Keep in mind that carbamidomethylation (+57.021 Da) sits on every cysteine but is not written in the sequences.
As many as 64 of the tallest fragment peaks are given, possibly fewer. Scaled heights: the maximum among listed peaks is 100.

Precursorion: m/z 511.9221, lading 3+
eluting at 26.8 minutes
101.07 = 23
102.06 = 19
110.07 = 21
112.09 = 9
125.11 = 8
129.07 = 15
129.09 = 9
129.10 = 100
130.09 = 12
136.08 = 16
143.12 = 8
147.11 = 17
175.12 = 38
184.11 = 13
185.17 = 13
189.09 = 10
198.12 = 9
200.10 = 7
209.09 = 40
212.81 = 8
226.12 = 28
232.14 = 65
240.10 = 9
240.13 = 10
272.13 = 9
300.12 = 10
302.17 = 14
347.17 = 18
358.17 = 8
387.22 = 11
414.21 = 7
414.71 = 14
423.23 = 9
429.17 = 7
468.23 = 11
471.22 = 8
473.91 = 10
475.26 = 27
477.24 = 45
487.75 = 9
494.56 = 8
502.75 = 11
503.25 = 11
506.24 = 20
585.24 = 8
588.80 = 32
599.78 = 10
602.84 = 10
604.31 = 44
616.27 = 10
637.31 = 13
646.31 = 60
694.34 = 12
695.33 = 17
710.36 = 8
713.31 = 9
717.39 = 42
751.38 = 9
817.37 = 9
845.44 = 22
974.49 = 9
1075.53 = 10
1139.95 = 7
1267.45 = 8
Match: NKDTTEQLEKDGR - confident, 99%
Chemical formula: C61H104N20O26 | Mass error: +0.9 ppm | Share of listed intensity explained: 49% | Source protein: Ankyrin repeat and SAM domain-containing protein 4B (Anks4b, Q8K3X6) | Residues: 211-223 | Organism: Mus musculus | Measured neutral mass: 1532.744 Da
Matched peaks:
y1	175.12
y2	232.14
y3	347.17
y4	475.26
y5	604.31
y6	717.39
y7	845.44
y7^2	423.23
y8	974.49
y8^2	487.75
y9	1075.53
y10^2	588.80
y11^2	646.31
y12^2	710.36
y12^3	473.91
b3	358.17
b7	817.37
y7-NH3^2	414.71
y11-H2O^2	637.31
b2-NH3	226.12
precursor-NH3^3	506.24
immonium Q	101.07
immonium E	102.06
immonium R-NH3	112.09

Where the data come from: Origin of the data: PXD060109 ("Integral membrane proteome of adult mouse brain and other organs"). The sample originates from Mus musculus. Sample details: genotype: wild type; material: intestine; extract: integral membrane fraction (carbonate-extracted); time: adult. Digestion was done with trypsin.